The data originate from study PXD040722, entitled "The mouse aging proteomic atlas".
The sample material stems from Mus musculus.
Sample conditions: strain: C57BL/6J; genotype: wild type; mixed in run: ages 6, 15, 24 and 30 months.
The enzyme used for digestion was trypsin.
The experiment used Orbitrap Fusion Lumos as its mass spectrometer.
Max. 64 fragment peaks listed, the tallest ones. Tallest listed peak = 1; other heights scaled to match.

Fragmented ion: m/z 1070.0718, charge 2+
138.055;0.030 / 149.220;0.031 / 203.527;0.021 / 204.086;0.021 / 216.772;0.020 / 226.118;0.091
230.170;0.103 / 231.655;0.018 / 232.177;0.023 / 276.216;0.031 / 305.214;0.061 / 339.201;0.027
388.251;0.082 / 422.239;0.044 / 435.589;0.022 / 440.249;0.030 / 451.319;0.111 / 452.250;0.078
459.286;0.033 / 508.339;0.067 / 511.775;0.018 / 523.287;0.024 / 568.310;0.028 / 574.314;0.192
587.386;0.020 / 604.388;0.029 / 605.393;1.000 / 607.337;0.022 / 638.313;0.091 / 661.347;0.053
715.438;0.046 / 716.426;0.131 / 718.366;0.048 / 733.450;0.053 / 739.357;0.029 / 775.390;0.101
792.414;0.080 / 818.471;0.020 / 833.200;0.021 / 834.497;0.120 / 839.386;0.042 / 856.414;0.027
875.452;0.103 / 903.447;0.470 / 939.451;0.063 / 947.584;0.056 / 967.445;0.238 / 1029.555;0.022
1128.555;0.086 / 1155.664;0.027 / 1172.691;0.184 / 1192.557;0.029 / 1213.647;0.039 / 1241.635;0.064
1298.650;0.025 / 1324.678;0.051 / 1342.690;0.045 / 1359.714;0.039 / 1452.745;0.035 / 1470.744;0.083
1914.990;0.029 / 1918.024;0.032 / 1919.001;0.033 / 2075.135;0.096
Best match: [+304.2071]-M[+15.9949]ADSGGQPQLTQPGK[+304.2071] - near certain, 99%
Mods: a TMTpro tag on the N-terminus, oxidation on M1 and a TMTpro tag on K15
Elemental formula: C78[13C]14H153N21[15N]4O30S
Mass error: +0.2 ppm
Bond coverage: 11 of 14
Source protein: Protein NDRG2 (Ndrg2, Q9QYG0)
Protein positions: 288-302
Protein's organism: Mus musculus
Precursor neutral mass: 2138.129 Da
Labelled peaks:
138.055;0.030 <unassigned> / 149.220;0.031 <unassigned> / 203.527;0.021 <unassigned> / 204.086;0.021 <unassigned> / 216.772;0.020 <unassigned> / 226.118;0.091 <internal QP>
230.170;0.103 <unassigned> / 231.655;0.018 <unassigned> / 232.177;0.023 <unassigned> / 276.216;0.031 <unassigned> / 305.214;0.061 <cleaved tag> / 339.201;0.027 <internal PQL>
388.251;0.082 <unassigned> / 422.239;0.044 <unassigned> / 435.589;0.022 <unassigned> / 440.249;0.030 <internal PQLT> / 451.319;0.111 <y(1)> / 452.250;0.078 <b(1)>
459.286;0.033 <b(2)-CH4SO> / 508.339;0.067 <y(2)> / 511.775;0.018 <unassigned> / 523.287;0.024 <b(2)> / 568.310;0.028 <internal PQLTQ> / 574.314;0.192 <b(3)-CH4SO>
587.386;0.020 <y(3)-H2O> / 604.388;0.029 <unassigned> / 605.393;1.000 <y(3)> / 607.337;0.022 <unassigned> / 638.313;0.091 <b(3)> / 661.347;0.053 <b(4)-CH4SO>
715.438;0.046 <y(4)-H2O> / 716.426;0.131 <y(4)-NH3> / 718.366;0.048 <b(5)-CH4SO> / 733.450;0.053 <y(4)> / 739.357;0.029 <unassigned> / 775.390;0.101 <b(6)-CH4SO>
792.414;0.080 <unassigned> / 818.471;0.020 <unassigned> / 833.200;0.021 <unassigned> / 834.497;0.120 <y(5)> / 839.386;0.042 <b(6)> / 856.414;0.027 <unassigned>
875.452;0.103 <unassigned> / 903.447;0.470 <b(7)-CH4SO> / 939.451;0.063 <a(7)> / 947.584;0.056 <y(6)> / 967.445;0.238 <b(7)> / 1029.555;0.022 <unassigned>
1128.555;0.086 <b(9)-CH4SO> / 1155.664;0.027 <y(8)-NH3> / 1172.691;0.184 <y(8)> / 1192.557;0.029 <b(9)> / 1213.647;0.039 <unassigned> / 1241.635;0.064 <b(10)-CH4SO>
1298.650;0.025 <unassigned> / 1324.678;0.051 <unassigned> / 1342.690;0.045 <b(11)-CH4SO> / 1359.714;0.039 <unassigned> / 1452.745;0.035 <unassigned> / 1470.744;0.083 <b(12)-CH4SO>
1914.990;0.029 <unassigned> / 1918.024;0.032 <unassigned> / 1919.001;0.033 <unassigned> / 2075.135;0.096 <unassigned>